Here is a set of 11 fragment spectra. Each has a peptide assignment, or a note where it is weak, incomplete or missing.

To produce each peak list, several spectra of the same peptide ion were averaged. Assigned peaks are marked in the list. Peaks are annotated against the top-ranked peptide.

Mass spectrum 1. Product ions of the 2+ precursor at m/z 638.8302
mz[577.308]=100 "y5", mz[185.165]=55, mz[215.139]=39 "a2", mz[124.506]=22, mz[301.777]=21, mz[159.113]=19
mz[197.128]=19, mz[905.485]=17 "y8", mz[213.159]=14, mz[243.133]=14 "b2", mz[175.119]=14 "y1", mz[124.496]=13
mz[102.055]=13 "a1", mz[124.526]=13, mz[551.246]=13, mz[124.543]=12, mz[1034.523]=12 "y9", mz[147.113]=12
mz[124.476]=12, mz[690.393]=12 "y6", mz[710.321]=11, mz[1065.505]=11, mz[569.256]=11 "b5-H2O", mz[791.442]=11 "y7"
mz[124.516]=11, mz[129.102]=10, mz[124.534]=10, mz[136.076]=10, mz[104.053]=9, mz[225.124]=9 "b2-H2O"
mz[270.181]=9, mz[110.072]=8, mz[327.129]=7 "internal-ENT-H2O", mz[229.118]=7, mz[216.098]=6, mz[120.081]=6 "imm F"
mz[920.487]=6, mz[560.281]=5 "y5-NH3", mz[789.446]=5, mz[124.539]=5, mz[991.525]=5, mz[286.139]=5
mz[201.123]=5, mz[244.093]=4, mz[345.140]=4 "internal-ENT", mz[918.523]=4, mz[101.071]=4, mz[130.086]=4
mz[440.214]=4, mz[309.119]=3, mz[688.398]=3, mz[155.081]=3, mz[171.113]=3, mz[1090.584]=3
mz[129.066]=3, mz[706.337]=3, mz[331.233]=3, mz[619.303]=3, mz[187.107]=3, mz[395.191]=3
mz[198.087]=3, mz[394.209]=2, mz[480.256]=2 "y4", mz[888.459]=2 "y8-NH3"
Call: ELENTIPGFTR
Probability: 99%
Runners-up: n/a
Elemental formula: C56H89N15O19; Bond coverage: 7 of 10; From protein: Uracil-DNA glycosylase (ung, P12295)

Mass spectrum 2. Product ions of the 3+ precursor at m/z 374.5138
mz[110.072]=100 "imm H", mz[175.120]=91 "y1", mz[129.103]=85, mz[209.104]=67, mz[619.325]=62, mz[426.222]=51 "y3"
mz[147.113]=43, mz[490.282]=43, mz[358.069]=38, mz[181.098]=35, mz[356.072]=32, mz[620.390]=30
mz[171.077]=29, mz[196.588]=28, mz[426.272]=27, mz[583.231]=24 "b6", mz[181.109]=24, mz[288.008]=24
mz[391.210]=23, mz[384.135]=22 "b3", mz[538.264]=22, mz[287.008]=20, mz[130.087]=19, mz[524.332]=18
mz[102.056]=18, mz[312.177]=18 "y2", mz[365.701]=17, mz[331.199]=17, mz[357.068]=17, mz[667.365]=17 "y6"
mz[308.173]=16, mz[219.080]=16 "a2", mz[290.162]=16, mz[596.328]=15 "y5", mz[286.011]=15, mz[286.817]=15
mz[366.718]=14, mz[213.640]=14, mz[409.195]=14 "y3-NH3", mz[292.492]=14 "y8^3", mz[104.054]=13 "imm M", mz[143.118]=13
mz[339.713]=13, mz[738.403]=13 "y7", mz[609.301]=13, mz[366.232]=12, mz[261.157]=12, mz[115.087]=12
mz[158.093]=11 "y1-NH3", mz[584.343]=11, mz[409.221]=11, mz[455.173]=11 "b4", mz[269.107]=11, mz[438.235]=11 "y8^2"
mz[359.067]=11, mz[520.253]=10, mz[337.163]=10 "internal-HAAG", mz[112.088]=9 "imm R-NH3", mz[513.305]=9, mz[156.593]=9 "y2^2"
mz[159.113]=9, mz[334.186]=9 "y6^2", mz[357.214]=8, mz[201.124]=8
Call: DMHAAGINHR
Probability: 99%
Runners-up: n/a
Elemental formula: C45H72N18O14S; Bond coverage: 8 of 9

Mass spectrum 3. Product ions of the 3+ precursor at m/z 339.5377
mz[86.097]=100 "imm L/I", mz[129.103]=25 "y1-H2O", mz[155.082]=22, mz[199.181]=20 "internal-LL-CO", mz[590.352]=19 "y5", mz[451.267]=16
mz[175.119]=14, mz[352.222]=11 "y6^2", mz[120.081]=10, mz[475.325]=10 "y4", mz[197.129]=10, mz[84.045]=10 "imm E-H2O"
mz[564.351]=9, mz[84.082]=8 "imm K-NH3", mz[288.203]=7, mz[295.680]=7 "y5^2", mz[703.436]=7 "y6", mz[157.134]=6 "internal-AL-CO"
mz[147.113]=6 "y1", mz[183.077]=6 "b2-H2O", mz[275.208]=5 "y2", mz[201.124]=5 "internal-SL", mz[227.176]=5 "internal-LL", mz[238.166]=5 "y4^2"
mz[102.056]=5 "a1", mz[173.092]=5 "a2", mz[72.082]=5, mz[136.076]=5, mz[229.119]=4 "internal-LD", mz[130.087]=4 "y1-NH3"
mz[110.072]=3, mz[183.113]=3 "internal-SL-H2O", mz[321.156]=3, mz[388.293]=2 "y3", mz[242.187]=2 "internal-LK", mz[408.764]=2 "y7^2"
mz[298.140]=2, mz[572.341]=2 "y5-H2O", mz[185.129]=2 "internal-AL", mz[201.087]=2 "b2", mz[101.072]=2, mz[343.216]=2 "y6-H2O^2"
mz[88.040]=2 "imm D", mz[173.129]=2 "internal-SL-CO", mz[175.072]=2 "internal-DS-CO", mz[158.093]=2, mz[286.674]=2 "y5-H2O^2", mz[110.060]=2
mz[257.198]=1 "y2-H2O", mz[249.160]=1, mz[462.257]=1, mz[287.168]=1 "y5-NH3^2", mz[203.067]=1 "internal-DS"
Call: EALLDSLKK
Probability: 99%
Runners-up: n/a
Elemental formula: C45H81N11O15; Bond coverage: 7 of 8; From protein: Methylglyoxal reductase DkgA (dkgA, Q46857)

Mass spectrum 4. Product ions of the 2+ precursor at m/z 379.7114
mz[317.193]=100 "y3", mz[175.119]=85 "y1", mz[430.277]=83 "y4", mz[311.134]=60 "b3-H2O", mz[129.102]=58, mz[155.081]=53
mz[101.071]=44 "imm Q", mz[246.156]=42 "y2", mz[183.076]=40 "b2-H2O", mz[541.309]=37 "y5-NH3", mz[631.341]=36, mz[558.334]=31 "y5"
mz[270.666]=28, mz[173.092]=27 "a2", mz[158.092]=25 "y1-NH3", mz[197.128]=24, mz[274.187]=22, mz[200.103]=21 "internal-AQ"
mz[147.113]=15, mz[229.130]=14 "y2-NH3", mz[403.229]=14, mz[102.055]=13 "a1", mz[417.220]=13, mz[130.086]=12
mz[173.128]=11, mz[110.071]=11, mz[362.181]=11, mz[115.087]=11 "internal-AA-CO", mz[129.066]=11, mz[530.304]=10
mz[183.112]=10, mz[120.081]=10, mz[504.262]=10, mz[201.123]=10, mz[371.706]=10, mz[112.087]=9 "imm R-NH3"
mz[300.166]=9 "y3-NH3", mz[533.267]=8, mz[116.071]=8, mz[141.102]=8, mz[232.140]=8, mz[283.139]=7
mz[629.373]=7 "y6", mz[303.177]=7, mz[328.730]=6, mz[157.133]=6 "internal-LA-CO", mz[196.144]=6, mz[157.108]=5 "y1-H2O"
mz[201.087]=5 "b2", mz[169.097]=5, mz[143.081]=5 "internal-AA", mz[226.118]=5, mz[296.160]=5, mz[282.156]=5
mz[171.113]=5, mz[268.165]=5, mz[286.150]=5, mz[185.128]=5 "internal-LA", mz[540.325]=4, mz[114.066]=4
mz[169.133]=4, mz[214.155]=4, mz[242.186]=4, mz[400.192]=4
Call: EAQLAAR
Probability: 99%
Runners-up: n/a
Elemental formula: C31H55N11O11; Bond coverage: 6 of 6; From protein: Arginine--tRNA ligase (argS, P11875)

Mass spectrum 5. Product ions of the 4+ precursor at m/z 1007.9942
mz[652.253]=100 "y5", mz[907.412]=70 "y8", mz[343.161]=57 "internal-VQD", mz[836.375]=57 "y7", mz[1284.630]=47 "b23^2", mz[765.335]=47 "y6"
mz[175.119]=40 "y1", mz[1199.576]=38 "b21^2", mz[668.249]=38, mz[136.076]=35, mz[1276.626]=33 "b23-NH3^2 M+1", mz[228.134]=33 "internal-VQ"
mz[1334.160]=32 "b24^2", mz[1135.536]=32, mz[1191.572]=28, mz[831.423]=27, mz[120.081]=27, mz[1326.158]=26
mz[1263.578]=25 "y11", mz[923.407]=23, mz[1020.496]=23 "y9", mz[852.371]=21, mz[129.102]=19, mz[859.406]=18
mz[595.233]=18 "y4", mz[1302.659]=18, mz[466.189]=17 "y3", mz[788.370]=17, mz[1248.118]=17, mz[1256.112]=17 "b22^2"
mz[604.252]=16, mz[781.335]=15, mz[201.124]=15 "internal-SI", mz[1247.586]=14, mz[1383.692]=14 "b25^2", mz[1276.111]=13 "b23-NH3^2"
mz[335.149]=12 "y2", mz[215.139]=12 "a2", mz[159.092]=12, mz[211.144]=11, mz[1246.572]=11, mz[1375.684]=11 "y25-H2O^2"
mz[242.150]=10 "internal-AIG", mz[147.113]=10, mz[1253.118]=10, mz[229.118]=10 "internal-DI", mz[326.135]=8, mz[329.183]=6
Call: ELEAAM[Oxidation]RDDTILVSIMHVNNEIGVVQDIAAIGEMC[Carbamidomethyl]R
Probability: 50%
Runners-up: ELEAAMRDDTILVSIM[Oxidation]HVNNEIGVVQDIAAIGEMC[Carbamidomethyl]R 40%
Positional isomers that this scan does not fully resolve.
From protein: Cysteine desulfurase IscS (iscS, P0A6B7)

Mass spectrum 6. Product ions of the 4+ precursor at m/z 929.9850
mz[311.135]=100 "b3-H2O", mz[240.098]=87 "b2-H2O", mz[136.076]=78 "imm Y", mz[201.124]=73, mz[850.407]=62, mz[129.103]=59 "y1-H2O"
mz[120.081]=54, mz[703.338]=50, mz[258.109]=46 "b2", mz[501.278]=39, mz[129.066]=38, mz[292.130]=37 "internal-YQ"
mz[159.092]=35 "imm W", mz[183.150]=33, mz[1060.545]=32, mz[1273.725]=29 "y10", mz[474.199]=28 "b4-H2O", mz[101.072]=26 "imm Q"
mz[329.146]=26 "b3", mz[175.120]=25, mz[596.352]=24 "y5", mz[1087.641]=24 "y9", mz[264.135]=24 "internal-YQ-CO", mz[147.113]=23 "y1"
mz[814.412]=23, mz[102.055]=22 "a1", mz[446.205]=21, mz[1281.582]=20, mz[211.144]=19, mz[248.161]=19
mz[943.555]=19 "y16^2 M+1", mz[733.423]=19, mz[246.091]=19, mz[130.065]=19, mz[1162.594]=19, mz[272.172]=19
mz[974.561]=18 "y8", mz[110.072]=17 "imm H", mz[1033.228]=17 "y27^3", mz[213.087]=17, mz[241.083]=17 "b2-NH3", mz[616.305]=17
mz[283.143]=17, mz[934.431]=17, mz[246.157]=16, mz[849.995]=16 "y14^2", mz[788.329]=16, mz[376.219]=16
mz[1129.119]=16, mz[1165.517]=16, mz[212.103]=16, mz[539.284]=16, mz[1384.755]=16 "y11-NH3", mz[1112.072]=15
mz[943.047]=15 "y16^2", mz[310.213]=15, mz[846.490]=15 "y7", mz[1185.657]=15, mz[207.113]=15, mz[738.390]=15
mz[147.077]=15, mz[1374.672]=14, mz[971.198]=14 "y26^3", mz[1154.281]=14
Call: EQAYQWVEEGKIDNAASVIALQWLQLHHQALK
Probability: 90%
Runners-up: n/a
Elemental formula: C169H258N46O49; Bond coverage: 12 of 31; From protein: ADP-ribose pyrophosphatase (nudF, Q93K97)

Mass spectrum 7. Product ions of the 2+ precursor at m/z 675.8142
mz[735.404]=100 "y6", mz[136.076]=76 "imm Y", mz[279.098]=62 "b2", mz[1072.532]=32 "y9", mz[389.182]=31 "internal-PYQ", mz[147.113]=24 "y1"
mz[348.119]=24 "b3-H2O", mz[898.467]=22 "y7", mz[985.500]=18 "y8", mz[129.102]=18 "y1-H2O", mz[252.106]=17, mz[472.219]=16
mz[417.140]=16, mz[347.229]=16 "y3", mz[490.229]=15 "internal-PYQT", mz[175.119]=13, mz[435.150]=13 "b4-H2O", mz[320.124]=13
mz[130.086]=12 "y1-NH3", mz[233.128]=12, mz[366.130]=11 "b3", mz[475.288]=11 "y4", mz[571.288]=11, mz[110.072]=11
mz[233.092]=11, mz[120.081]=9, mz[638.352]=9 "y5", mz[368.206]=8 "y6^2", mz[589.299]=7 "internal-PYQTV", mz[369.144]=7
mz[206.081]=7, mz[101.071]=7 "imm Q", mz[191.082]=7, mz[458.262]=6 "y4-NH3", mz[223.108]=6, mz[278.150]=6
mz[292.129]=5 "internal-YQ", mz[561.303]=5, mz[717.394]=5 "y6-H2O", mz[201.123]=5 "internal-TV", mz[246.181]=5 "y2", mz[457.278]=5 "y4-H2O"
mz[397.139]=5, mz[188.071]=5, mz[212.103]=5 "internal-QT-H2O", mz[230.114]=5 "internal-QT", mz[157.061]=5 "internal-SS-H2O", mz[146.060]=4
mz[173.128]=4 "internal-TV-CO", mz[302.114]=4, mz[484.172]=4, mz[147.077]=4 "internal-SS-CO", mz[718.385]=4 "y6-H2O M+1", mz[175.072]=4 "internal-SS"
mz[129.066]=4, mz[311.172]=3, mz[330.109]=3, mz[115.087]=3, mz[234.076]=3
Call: DYSSYPYQTVK
Probability: 99%
Runners-up: n/a
Elemental formula: C62H87N13O21; Bond coverage: 9 of 10; From protein: Vitamin B12 transporter BtuB (btuB, P06129)

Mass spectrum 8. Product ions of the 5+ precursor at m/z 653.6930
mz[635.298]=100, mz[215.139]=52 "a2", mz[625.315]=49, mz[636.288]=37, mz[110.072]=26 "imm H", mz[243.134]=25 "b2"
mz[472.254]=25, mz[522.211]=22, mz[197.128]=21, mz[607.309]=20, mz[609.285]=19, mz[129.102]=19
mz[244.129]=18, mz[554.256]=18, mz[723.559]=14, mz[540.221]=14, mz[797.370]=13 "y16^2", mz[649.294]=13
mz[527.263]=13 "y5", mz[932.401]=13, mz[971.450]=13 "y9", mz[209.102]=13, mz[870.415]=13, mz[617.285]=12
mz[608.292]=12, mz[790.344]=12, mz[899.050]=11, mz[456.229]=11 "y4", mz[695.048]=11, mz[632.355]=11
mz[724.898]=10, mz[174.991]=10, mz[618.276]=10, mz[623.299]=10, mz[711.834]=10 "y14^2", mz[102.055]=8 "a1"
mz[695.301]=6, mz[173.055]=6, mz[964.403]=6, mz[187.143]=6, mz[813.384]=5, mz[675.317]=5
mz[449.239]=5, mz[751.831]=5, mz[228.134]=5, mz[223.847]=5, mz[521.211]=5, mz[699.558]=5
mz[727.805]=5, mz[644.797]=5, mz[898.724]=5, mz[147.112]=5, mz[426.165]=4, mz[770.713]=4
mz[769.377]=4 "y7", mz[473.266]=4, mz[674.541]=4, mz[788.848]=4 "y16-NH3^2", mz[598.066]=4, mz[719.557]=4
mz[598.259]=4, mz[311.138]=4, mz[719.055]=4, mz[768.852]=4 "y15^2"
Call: EILN[Deamidated]TDSMHYHGSNAGNGGTVHSDEIASHGR
Probability: 50%
Runners-up: EILNTDSMHYHGSN[Deamidated]AGNGGTVHSDEIASHGR 30%; EILNTDSMHYHGSNAGN[Deamidated]GGTVHSDEIASHGR 5%
Positional isomers that this scan does not fully resolve.
From protein: 1,4-alpha-glucan branching enzyme GlgB (glgB, P07762)

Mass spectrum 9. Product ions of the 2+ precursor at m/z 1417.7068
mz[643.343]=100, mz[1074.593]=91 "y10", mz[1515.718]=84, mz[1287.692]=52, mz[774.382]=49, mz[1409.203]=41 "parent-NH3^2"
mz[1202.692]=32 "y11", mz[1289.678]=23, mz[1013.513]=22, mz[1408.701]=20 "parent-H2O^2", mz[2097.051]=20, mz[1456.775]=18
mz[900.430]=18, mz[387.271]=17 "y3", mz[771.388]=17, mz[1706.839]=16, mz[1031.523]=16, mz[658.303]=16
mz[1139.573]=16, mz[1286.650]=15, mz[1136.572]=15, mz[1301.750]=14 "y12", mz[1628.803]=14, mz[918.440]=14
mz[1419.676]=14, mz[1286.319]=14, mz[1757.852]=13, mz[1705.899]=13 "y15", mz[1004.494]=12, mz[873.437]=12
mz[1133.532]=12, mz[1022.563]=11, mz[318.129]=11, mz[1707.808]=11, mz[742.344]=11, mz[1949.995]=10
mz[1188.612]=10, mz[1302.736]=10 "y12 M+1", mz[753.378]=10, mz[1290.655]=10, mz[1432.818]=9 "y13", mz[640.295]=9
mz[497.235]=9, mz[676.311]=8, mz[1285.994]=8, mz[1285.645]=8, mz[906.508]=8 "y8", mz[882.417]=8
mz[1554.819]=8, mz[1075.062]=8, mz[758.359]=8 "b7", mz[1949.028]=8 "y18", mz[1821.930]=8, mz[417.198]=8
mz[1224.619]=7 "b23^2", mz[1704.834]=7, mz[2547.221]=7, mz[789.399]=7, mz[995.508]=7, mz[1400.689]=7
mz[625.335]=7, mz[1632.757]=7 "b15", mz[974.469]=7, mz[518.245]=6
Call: ESLLDEAQGADC[Carbamidomethyl]LMVKPAGAYLDIVR
Probability: 90%
Runners-up: n/a
Elemental formula: C122H200N32O41S2; Bond coverage: 9 of 25; From protein: Delta-aminolevulinic acid dehydratase (hemB, P0ACB2)

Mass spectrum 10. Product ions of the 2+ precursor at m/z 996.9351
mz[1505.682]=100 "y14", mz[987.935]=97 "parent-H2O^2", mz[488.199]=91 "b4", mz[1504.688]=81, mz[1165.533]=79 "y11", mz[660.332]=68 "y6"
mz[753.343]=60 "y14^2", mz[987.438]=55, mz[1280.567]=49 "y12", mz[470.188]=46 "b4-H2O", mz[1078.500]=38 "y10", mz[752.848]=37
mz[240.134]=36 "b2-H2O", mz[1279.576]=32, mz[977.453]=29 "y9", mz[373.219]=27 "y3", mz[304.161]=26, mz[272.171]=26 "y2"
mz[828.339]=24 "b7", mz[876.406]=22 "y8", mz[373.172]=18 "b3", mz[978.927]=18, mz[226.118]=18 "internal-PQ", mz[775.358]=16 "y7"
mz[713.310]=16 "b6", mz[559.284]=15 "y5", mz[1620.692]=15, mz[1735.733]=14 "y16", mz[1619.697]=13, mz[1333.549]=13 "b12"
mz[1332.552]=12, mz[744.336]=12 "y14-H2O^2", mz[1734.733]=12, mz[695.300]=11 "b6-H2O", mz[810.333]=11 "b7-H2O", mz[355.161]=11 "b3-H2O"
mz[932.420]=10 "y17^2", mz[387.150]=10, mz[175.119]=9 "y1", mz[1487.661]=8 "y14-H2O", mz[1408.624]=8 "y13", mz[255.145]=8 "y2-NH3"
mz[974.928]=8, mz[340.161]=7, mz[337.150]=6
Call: EKDDPQN[Deamidated]STTTDTGETPR
Probability: 99%
Runners-up: n/a
Elemental formula: C78H125N23O38; Bond coverage: 16 of 17; From protein: Colicin I receptor (cirA, P17315)

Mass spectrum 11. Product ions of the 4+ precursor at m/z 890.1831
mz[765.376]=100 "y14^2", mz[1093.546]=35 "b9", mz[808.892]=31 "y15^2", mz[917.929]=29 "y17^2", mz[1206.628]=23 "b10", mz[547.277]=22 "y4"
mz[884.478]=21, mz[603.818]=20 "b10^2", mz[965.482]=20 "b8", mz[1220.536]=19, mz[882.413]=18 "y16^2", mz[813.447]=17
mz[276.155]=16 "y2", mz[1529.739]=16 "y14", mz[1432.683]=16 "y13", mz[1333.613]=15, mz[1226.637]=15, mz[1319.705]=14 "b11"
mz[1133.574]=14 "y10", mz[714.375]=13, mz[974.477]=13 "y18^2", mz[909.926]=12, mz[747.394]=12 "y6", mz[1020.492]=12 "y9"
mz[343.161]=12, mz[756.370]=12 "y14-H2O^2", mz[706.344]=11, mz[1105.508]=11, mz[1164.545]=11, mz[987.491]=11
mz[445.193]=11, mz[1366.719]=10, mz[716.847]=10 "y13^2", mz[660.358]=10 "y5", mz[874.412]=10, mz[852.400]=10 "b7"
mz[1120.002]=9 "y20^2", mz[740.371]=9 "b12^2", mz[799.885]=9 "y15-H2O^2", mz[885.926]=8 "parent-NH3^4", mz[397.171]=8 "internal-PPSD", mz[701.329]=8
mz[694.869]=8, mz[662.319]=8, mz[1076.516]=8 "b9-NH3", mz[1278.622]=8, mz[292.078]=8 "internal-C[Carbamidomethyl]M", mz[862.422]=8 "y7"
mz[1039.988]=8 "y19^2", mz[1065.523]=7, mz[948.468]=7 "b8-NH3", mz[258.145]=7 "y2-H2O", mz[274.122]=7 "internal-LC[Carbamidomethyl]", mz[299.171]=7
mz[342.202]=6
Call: DMIQNHLLQILC[Carbamidomethyl]MIAM[Oxidation]SPPSDLSADSIRDEK
Probability: 80%
Runners-up: DMIQNHLLQILC[Carbamidomethyl]M[Oxidation]IAMSPPSDLSADSIRDEK 20%
Positional isomers that this scan does not fully resolve.
From protein: Glucose-6-phosphate 1-dehydrogenase (zwf, P0AC53)

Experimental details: Organism(s): Escherichia coli. Which fragmentation method? HCD.